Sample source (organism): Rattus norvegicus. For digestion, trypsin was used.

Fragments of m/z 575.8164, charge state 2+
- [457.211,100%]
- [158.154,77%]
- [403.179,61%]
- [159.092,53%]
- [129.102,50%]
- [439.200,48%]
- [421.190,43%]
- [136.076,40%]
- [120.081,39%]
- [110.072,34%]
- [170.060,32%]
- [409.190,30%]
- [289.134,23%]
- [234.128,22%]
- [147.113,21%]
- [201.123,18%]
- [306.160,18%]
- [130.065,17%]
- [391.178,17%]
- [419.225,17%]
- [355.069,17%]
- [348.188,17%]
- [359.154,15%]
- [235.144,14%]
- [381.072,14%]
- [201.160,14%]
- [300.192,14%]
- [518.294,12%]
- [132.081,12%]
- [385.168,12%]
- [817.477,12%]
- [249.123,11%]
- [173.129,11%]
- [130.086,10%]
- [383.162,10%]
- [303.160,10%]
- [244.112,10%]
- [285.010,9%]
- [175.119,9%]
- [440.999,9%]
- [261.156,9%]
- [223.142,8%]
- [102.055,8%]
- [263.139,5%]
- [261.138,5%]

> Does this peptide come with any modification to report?
None to report.

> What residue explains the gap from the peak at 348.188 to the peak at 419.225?
Taking the difference yields 71.037, in agreement with alanine (A), residue mass 71.037.

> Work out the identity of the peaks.
147.113 [y_1], 261.156 [y_2], 348.188 [y_3], 419.225 [y_4], 518.294 [y_5], 817.477 [y_8], 421.190 [b_3], 129.102 [y_1-H2O], 130.086 [y_1-NH3], 403.179 [b_3-H2O], 306.160 [a_2], 300.192 [int SIV], 120.081 [imm. F], 159.092 [imm. W]

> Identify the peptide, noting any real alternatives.
WFSIVVASNK
Certainty: confident, 99%
Next best: none

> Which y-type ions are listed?
y1, y2, y3, y4, y5 and y8.

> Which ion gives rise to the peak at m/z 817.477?
At m/z 817.477: y_8, corresponding to the last 8 residues (SIVVASNK), charge 1+.